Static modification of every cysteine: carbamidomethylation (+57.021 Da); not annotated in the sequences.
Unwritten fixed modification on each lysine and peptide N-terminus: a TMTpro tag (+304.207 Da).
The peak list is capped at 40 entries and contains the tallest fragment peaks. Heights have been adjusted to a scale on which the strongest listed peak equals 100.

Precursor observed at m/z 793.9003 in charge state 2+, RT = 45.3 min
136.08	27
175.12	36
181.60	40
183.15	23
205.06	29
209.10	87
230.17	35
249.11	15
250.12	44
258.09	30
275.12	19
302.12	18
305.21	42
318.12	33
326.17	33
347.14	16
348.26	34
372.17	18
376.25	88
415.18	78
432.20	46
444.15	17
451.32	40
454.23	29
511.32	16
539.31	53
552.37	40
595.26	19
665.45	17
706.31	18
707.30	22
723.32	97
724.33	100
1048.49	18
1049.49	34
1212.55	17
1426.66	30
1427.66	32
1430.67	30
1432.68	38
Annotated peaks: 175.12: y1+ +R, 432.20: y3+ +PC, 723.32: y5+ +QY, 1048.49: y8+ +PID, 376.25: b1+ +A, 539.31: b2+ +Y, 318.12: y2-NH3+, 415.18: y3-NH3+, 348.26: a1+, 511.32: a2+, 326.17: int. PID, 454.23: int. PIDQ, 136.08: immonium Y, 305.21: tag ion
Shortlist:
1) AYPIDQYPCR, probability 99%
Molecular formula: C65[13C]7H108N16[15N]2O20S
Theoretical neutral mass: 1585.7884 Da
Precursor mass error: -1.5 ppm
Bonds covered: 5 of 9
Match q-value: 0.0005
Source protein: Urocanate hydratase (Uroc1, Q8VC12)
Position in protein: 87-96
Precursor neutral mass: 1585.786 Da
Residues the ladder does not order: P3-D5, Q6-Y7, P8-C9

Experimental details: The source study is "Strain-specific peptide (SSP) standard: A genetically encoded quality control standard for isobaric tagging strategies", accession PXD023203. Sample species: Mus musculus. Mouse liver proteins digested with trypsin, peptides labelled with TMTpro 16-plex, pooled 1:1 across channels, C18 SPE; Orbitrap Eclipse LC-MS with hrMS2, SPS-MS3 or RTS-MS3 acquisition, with or without FAIMS. Proteins were digested with trypsin. Run on Orbitrap Eclipse, fragmented with HCD.